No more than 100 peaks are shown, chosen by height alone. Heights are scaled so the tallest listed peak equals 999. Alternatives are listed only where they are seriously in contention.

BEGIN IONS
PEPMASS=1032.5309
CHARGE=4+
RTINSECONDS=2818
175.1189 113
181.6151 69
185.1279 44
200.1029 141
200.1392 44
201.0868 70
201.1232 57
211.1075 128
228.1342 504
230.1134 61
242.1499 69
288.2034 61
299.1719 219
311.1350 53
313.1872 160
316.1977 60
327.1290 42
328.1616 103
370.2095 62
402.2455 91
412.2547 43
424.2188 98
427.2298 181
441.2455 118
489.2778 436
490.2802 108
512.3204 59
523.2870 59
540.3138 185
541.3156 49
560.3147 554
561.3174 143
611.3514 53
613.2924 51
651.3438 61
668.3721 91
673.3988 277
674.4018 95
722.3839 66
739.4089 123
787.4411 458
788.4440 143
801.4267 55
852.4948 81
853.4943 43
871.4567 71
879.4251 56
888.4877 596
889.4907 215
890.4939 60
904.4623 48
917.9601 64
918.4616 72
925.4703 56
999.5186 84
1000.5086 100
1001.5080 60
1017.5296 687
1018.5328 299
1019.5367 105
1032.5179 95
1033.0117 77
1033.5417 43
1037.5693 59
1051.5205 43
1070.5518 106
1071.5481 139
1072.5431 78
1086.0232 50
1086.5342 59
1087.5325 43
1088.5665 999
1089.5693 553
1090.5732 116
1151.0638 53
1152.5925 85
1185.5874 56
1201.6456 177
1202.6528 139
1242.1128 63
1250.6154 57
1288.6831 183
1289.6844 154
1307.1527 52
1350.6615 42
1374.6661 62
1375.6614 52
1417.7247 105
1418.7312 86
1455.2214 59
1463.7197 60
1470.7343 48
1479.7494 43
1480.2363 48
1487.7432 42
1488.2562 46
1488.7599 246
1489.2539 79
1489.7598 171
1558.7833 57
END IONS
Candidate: none found

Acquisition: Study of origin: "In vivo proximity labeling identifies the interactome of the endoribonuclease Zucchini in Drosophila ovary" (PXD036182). The sample analysed here came from Drosophila melanogaster. The sample: material: ovary; extract: streptavidin-enriched biotinylated peptides. The digestion used trypsin. Acquired on Orbitrap Eclipse with HCD.